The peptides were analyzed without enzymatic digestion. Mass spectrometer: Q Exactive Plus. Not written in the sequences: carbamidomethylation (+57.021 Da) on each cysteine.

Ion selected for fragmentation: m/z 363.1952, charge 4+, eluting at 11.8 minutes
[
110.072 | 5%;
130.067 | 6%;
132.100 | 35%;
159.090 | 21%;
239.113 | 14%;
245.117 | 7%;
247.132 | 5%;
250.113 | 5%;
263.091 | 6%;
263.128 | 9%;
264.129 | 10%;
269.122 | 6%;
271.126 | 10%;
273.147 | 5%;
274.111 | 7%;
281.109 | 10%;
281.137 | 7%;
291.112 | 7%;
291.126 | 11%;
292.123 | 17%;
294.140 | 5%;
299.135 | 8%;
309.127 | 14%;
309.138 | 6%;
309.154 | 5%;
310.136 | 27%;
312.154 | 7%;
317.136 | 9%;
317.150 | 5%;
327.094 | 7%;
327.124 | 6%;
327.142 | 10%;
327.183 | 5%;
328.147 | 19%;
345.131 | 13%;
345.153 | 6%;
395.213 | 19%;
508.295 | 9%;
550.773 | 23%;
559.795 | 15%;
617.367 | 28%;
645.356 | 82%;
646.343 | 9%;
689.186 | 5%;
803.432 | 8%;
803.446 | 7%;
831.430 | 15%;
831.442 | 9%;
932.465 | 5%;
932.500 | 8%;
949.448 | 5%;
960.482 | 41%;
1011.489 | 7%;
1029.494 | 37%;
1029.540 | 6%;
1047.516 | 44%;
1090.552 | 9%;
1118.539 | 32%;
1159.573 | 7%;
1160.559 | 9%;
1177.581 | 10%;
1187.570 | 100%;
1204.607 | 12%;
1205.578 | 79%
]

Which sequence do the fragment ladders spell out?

Precursor m/z 363.1952 at 4+ works out to 1448.752 Da neutral mass.

Take a proton (1.007) as the start and read the b series from the N-terminus:
b2 239.113: +238.106 = possibly H + T (order not shown)
b3 395.213: +156.100 = R
b4 508.295: +113.082 = L/I
b5 645.356: +137.061 = H
b6 831.442: +186.086 = W
b7 960.482: +129.040 = E
b8 1047.516: +87.034 = S
b9 1118.539: +71.023 = A
b10 1205.578: +87.039 = S
Whole peptide (MH+, less water) minus the last b ion: 226.17 = a gap consistent with L/I + L/I

Partial sequence: <238.106>RLHWESAS<226.17>. Leu and Ile weigh the same, so both are written L.

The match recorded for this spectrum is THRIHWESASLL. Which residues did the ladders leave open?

Gap 238.106 -> TH (238.107)
Gap 226.17 -> LL (226.168)
The peptide's calculated mass is 1448.752 Da.

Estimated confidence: 99%
Peak labels: 110.072 is imm H | 132.100 is y1 | 159.090 is imm W | 239.113 is b2 | 395.213 is b3 | 508.295 is b4 | 550.773 is b9-H2O 2+ | 645.356 is b5 | 831.442 is b6 | 960.482 is b7 | 1029.494 is b8-H2O | 1047.516 is b8 | 1090.552 is a9 | 1118.539 is b9 | 1177.581 is a10 | 1187.570 is b10-H2O | 1205.578 is b10